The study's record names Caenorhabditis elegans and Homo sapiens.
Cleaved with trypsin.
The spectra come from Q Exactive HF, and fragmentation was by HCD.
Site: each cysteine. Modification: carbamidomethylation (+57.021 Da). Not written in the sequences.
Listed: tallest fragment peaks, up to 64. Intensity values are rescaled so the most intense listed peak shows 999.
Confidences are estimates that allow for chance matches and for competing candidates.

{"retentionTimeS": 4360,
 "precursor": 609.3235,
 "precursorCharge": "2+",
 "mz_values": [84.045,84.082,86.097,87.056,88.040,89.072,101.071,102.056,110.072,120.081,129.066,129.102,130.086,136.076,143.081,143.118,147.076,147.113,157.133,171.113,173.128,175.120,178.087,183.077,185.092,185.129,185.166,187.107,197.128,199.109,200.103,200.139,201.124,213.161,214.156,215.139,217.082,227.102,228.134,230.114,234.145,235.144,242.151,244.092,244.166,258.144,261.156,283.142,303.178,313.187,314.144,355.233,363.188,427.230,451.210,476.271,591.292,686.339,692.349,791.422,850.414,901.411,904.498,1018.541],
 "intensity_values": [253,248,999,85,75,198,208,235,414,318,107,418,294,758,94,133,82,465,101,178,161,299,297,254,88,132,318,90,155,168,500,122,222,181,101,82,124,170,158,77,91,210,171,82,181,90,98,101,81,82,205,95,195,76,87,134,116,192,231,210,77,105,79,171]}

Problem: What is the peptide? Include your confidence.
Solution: AQNLVTDISEK
Confidence: very high

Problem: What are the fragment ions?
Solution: y1 (147.113), y3 (363.188), y4 (476.271), y5 (591.292), y6 (692.349), y7 (791.422), y8 (904.498), y9 (1018.541), b2 (200.103), b3 (314.144), b4 (427.230), y1-H2O (129.102), y1-NH3 (130.086), y2-H2O (258.144), b2-NH3 (183.077), imm E-H2O (84.045), imm K-NH3 (84.082), imm L/I (86.097), imm N (87.056), imm D (88.040), imm Q (101.071), imm E (102.056)

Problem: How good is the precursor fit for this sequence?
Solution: The theoretical value, m/z 609.3222, yields a relative error of +2.1 ppm.

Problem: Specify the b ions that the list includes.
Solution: b2, b3 and b4.